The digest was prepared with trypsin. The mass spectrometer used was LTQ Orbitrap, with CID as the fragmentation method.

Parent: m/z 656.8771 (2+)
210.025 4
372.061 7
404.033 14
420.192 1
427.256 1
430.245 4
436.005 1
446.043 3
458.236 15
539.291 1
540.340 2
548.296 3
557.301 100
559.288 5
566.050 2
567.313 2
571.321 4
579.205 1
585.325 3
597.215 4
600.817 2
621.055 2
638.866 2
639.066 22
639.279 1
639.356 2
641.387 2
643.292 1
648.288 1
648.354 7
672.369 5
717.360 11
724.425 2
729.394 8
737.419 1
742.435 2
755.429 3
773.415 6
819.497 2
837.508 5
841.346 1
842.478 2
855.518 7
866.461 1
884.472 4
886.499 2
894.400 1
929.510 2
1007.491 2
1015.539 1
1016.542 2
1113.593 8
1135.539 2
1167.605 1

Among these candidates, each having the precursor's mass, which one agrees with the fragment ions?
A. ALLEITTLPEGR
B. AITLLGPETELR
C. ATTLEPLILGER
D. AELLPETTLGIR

ALLEITTLPEGR, choice A. The matched b and y ions number 11 for A, 0 for B, 0 for C and 2 for D.

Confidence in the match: near certain
Peak labels: b4 427.256; y4 458.236; b5 540.340; y5 571.321; b6 641.387; y6 672.369; b7-18 724.425; b7 742.435; y7 773.415; b8-18 837.508; b8 855.518; y8 886.499; y9 1015.539